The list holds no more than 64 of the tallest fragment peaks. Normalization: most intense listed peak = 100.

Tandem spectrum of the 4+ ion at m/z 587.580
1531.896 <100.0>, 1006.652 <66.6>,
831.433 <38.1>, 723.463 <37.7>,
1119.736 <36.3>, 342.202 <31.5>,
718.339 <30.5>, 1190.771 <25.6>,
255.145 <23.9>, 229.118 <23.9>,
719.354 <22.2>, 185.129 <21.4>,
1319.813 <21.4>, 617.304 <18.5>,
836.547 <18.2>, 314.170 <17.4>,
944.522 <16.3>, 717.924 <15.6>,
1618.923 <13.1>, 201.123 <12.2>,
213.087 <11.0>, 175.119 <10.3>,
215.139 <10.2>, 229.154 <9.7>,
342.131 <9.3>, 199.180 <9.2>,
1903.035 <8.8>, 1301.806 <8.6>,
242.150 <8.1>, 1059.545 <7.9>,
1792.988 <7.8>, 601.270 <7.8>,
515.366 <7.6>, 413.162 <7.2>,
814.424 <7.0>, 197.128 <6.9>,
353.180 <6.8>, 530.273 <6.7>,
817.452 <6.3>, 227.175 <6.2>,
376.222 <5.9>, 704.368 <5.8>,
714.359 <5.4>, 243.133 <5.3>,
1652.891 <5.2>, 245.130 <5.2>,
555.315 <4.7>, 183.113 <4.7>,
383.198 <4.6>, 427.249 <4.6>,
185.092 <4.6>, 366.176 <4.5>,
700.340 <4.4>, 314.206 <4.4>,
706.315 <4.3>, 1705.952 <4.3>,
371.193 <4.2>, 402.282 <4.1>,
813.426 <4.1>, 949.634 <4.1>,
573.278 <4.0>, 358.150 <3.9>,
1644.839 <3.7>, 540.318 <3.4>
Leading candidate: ALEIQSSSPDEAIGLLHAIVKR 0.99
Modified residues: none | Calculated mass: 2346.2907 Da | Matched intensity: 59% | Cleavages seen: 17 of 21 | Protein: PCI domain-containing protein (NEMVEDRAFT_v1g219029, A7SXG5) | Precursor neutral mass: 2346.291 Da
Marked peaks: 175.12 -> y1, 185.09 -> int(SP), 185.13 -> b2, 199.18 -> int(LL-CO), 213.09 -> int(PD), 215.14 -> int(LE-CO), 227.18 -> int(LL), 242.15 -> int(IQ), 243.13 -> int(LE), 314.17 -> b3, 342.13 -> int(PDE), 353.18 -> int(EIQ-H2O), 371.19 -> int(EIQ), 402.28 -> y3, 515.37 -> y4, 540.32 -> y15+++, 555.32 -> b5, 717.92 -> y13++, 723.46 -> y6, 836.55 -> y7, 949.63 -> y8, 1006.65 -> y9, 1119.74 -> y10, 1190.77 -> y11, 1301.81 -> y12-H2O, 1319.81 -> y12, 1531.90 -> y14, 1618.92 -> y15, 1705.95 -> y16, 1792.99 -> y17, 1903.04 -> y18-H2O

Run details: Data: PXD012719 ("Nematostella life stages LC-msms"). Sampled organism(s): Nematostella vectensis. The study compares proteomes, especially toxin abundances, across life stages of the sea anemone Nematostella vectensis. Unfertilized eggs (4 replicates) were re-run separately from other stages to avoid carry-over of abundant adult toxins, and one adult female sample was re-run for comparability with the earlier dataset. The protein sample was treated with trypsin for digestion. MS/MS acquired on Q Exactive. Fragment m/z values are singly charged equivalents where a charge could be assigned, and as recorded otherwise.